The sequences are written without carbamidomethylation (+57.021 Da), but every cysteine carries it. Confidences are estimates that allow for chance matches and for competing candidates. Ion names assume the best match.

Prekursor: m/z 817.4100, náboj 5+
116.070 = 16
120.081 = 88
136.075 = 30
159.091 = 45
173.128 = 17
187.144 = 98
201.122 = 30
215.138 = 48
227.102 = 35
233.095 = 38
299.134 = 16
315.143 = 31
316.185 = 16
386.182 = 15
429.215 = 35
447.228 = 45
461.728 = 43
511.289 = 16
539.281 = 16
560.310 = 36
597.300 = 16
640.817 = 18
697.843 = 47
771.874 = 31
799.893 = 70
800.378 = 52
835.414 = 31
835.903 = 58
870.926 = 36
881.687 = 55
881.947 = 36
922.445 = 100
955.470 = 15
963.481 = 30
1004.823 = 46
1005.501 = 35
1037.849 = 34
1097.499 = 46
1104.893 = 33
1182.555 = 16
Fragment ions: 922.445 y8; 461.728 y8²⁺; 597.300 y11²⁺; 640.817 y12²⁺; 697.843 y13²⁺; 799.893 y15²⁺; 835.414 y16²⁺; 870.926 y17²⁺; 1182.555 y22²⁺; 1104.893 y31³⁺; 215.138 b2; 316.185 b3; 447.228 b4; 560.310 b5; 429.215 b4-H2O; 187.144 a2; 173.128 SL-CO internal; 201.122 SL internal; 233.095 TM internal; 299.134 PNS internal; 511.289 PNSLV internal; 120.081 immonium F; 136.075 immonium Y
What it could be:
1) TITMIPNSLVGLQTLHPYN[Deamidated]TFAAGFNSTGLPHSHSTTR	0.55
2) TITMIPNSLVGLQTLHPYNTFAAGFN[Deamidated]STGLPHSHSTTR	0.15
3) TITMIPN[Deamidated]SLVGLQTLHPYNTFAAGFNSTGLPHSHSTTR	0.15
Positional isomers that this scan does not fully resolve.

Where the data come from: Species: Homo sapiens. Acquired with HCD fragmentation.